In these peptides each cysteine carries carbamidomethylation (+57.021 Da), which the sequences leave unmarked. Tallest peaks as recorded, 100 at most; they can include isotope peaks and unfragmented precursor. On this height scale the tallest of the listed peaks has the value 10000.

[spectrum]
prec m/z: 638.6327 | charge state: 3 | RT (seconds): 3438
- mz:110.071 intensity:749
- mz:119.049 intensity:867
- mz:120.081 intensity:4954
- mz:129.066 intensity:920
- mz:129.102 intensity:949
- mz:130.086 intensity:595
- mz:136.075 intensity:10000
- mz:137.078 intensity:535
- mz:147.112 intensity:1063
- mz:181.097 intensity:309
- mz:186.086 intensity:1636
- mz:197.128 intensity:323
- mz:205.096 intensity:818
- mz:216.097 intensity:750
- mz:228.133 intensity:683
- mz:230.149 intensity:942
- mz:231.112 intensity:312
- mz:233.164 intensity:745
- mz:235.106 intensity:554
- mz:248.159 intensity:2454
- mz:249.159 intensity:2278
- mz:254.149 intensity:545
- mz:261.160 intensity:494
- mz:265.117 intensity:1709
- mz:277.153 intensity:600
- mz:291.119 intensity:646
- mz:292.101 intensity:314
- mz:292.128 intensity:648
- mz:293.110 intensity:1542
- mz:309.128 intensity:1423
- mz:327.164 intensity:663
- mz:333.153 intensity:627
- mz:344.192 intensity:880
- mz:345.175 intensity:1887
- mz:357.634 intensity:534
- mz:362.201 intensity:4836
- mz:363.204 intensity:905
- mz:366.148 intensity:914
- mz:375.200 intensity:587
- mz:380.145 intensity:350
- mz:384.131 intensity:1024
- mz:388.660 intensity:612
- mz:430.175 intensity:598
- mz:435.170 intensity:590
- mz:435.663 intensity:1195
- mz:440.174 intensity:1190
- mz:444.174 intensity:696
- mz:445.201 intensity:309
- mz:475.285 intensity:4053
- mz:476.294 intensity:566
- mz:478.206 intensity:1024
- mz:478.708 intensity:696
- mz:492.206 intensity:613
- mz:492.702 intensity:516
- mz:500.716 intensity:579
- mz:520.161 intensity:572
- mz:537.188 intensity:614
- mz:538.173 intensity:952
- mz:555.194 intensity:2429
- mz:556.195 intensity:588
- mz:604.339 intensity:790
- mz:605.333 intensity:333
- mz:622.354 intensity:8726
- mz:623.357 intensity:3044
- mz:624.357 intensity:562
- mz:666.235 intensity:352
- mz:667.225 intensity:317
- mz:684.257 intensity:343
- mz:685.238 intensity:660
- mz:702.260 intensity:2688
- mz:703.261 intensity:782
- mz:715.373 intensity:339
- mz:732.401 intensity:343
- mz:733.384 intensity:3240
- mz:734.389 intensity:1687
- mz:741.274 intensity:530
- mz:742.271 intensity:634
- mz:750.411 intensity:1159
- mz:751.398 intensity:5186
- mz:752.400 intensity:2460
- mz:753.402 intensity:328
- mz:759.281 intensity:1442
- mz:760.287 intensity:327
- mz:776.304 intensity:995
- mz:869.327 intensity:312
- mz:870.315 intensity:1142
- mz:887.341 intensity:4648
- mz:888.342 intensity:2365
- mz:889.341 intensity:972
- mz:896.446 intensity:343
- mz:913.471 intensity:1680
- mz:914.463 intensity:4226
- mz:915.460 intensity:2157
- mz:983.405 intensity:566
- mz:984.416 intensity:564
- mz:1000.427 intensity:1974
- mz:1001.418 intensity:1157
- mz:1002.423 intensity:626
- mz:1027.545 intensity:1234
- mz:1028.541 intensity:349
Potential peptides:
#1 GNHMDFGQLYQ(deam)FLNTK, probability 0.75
#2 GNHMDFGQLYQFLNTK at M+1, probability 0.20
The 1 Da shift has two readings: isotope or deamidation.
Source protein: RWD domain-containing protein 2B (RWDD2B, P57060) | Location: 289-304 | Organism: Homo sapiens
Fragment annotation (first sequence): 110.071 -> imm H | 120.081 -> imm F | 129.102 -> y1-H2O | 130.086 -> y1-NH3 | 136.075 -> imm Y | 137.078 -> imm Y isotope | 147.112 -> y1 | 186.086 -> internal-GQ | 205.096 -> internal-FG | 216.097 -> internal-NT | 228.133 -> internal-LN | 230.149 -> y2-H2O | 233.164 -> internal-FL-CO | 248.159 -> y2 | 249.159 -> internal-LY-CO | 261.160 -> internal-FL | 265.117 -> internal-YQ(deam)-CO | 277.153 -> internal-LY | 291.119 -> b3-H2O | 292.101 -> b3-NH3 | 293.110 -> internal-YQ(deam) | 309.128 -> b3 | 333.153 -> internal-FGQ | 344.192 -> y3-H2O | 345.175 -> y3-NH3 | 362.201 -> y3 | 363.204 -> y3 isotope | 375.200 -> internal-FLN | 380.145 -> b7^2+ | 384.131 -> internal-HMD | 435.170 -> b8-H2O^2+ | 435.663 -> b8-NH3^2+ | 440.174 -> b4 | 444.174 -> b8^2+ | 475.285 -> y4 | 492.206 -> b9-NH3^2+ | 500.716 -> b9^2+ | 537.188 -> b5-H2O | 538.173 -> b5-NH3 | 555.194 -> b5 | 556.195 -> b5 isotope | 604.339 -> y5-H2O | 605.333 -> y5-NH3 | 622.354 -> y5 | 623.357 -> y5 isotope | 624.357 -> y5 2nd isotope | 684.257 -> b6-H2O | 685.238 -> b6-NH3 | 702.260 -> b6 | 703.261 -> b6 isotope | 733.384 -> y6-H2O | 734.389 -> y6-H2O isotope | 741.274 -> b7-H2O | 751.398 -> y6 | 752.400 -> y6 isotope | 753.402 -> y6 2nd isotope | 759.281 -> b7 | 760.287 -> b7 isotope | 869.327 -> b8-H2O | 870.315 -> b8-NH3 | 887.341 -> b8 | 888.342 -> b8 isotope | 889.341 -> b8 2nd isotope | 896.446 -> y7-H2O | 914.463 -> y7 | 915.460 -> y7 isotope | 983.405 -> b9-NH3 | 984.416 -> b9-NH3 isotope | 1000.427 -> b9 | 1027.545 -> y8 | 1028.541 -> y8 isotope

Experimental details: The sample derives from Homo sapiens. The peptides result from digestion with trypsin. Which fragmentation method? HCD.